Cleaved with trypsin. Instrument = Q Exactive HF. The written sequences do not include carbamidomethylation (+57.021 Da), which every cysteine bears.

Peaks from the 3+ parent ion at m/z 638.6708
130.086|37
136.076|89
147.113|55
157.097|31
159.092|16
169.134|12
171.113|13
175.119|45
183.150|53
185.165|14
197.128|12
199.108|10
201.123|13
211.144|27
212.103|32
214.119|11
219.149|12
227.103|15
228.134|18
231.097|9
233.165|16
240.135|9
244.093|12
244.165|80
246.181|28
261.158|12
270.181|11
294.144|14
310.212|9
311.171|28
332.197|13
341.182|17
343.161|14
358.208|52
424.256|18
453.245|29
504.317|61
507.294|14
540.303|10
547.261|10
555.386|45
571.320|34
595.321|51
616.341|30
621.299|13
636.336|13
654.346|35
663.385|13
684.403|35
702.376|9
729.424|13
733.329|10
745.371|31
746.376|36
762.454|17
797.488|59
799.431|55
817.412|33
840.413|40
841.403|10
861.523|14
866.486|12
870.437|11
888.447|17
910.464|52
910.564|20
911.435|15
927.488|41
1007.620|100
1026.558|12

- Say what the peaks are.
  147.113 is y1 | 244.165 is y2 | 358.208 is y3 | 571.320 is y5 | 684.403 is y6 | 799.431 is y7 | 927.488 is y8 | 1026.558 is y9 | 212.103 is b2 | 311.171 is b3 | 424.256 is b4 | 654.346 is b6 | 817.412 is b7 | 888.447 is b8 | 130.086 is y1-NH3 | 341.182 is y3-NH3 | 910.464 is y8-NH3 | 294.144 is b3-NH3 | 507.294 is b5-H2O | 636.336 is b6-H2O | 870.437 is b8-H2O | 169.134 is internal PV-CO | 171.113 is internal AV | 197.128 is internal PV | 214.119 is internal NV | 228.134 is internal VQ | 231.097 is internal TE | 244.093 is internal QD | 310.212 is internal PVL | 343.161 is internal VQD | 540.303 is internal PVLTE | 136.076 is imm. Y

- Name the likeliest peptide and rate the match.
  1. NPVLTEYAVQDLNVNPK: 99%
Another precursor seems to contribute: GVLPLNQPIVVK (2+), giving 157.097 is b2 | 246.181 is y2 | 270.181 is b3 | 555.386 is y5 | 797.488 is y7 | 1007.620 is y9